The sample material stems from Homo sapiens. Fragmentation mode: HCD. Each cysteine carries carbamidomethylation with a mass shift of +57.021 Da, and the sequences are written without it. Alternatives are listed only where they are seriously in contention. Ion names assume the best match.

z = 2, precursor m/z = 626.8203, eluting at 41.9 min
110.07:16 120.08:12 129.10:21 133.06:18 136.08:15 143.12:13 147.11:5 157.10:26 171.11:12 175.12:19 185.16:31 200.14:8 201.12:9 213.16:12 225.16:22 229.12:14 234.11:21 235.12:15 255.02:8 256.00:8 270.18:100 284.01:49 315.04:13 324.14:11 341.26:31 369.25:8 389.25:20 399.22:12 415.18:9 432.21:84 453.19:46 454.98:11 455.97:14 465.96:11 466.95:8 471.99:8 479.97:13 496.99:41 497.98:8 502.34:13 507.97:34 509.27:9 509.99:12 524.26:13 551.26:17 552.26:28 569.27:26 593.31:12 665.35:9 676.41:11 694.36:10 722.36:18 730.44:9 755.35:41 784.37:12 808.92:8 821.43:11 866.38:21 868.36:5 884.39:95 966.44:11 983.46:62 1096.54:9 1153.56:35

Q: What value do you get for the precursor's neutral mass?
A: In daltons, 1251.626, from (m/z − 1.00728) × 2.

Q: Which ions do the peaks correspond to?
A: 110.07 Imm-H | 129.10 a2 | 133.06 y1 | 143.12 internal-GL-CO | 157.10 b2 | 171.11 internal-GL | 185.16 internal-LV-CO | 201.12 internal-VE-CO | 213.16 internal-LV | 229.12 internal-VE | 234.11 y2 | 235.12 internal-HP | 270.18 b3 | 324.14 internal-WH | 341.26 a4 | 369.25 b4 | 399.22 internal-GLVE | 415.18 y4-NH3 | 432.21 y4 | 453.19 internal-EWH | 551.26 y5-H2O | 552.26 internal-VEWH | 569.27 y5 | 755.35 y6 | 821.43 b7 | 866.38 y7-H2O | 884.39 y7 | 966.44 y8-NH3 | 983.46 y8 | 1096.54 y9 | 1153.56 y10

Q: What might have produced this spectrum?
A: VGLVEWHPTTN
Est. probability: 99%

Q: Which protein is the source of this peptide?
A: Coronin-2B (CORO2B, Q9UQ03), residues 140 to 150.

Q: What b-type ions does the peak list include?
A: b2, b3, b4 and b7.

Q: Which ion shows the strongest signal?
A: m/z: 270.18 | Ion: b3 | Description: the first 3 residues (VGL), charge 1+

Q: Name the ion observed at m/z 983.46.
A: The ion observed at m/z 983.46 is y8. It represents the last 8 residues (VEWHPTTN), charge 1+.